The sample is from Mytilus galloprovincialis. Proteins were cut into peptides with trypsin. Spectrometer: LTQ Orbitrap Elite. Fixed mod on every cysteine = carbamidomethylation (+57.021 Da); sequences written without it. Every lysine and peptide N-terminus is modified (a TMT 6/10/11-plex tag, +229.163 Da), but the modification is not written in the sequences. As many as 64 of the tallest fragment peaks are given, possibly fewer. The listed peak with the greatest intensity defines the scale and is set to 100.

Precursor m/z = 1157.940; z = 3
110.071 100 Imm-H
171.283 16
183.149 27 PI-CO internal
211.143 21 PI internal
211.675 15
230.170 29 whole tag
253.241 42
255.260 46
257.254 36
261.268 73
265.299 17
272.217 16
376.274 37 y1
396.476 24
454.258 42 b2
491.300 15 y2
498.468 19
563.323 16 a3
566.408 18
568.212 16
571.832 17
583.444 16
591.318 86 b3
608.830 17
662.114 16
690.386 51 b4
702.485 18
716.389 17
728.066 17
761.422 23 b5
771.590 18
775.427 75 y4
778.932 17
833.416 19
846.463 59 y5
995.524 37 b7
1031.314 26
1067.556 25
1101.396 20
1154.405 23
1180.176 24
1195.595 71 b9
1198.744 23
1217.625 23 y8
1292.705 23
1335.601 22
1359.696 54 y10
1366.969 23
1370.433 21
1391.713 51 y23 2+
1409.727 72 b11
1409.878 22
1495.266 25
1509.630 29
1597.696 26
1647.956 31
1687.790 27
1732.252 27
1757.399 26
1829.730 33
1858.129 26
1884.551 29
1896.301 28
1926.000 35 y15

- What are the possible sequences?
  * SHHVAFSAELTHPIENIAAEEIAHFDK: 99%

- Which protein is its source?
  C1q domain-containing protein (MGAL_10B028338, A0A8B6BQU4), residues 104 to 130 (other genes whose proteins hold it: 3).